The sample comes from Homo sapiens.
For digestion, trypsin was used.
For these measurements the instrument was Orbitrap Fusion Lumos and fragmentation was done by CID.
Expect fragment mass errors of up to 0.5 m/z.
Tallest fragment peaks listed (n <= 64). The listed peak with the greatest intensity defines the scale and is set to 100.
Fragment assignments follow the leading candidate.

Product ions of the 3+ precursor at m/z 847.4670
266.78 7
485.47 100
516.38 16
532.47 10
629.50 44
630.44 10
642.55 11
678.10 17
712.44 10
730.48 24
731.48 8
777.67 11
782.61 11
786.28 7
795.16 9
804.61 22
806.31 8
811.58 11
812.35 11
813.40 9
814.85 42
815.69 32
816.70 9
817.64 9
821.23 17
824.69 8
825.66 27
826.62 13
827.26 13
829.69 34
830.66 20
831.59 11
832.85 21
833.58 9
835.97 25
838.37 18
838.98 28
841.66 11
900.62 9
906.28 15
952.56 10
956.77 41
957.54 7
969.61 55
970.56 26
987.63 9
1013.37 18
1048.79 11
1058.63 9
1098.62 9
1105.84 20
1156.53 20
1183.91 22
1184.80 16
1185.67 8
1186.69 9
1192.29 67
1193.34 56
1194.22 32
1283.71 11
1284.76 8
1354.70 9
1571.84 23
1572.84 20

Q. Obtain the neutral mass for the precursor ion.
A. M = (m/z − 1.00728) × 3 = 2539.379 Da.

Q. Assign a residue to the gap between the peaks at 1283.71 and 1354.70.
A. The gap equals 70.99 and corresponds to alanine (A), which has a residue mass of 71.04.

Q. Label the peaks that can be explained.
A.
y2 532.47
y2^2 266.78
y7 969.61
y7^2 485.47
y8 1098.62
y10 1283.71
y10^2 642.55
y11 1354.70
y11^2 678.10
y14^2 821.23
y16^2 906.28
y17^2 956.77
y18^2 1013.37
y19^2 1048.79
y20^2 1105.84
b3 516.38
b5 730.48
b7 900.62
b8 987.63
b9 1058.63
b10 1186.69
b14 1571.84
b14^2 786.28
b20^2 1183.91
y7-NH3 952.56
b5-H2O 712.44
b11^2 or b4 629.50
y13^2 or b14-H2O^2 777.67
parent-H2O^3 841.66
b5 13C 731.48
y10 13C 1284.76
b14 13C 1572.84

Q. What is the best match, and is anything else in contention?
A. (tmt)-TNAITLGSAQAGQEPGPGEK(tmt)R
Probability correct: 0.99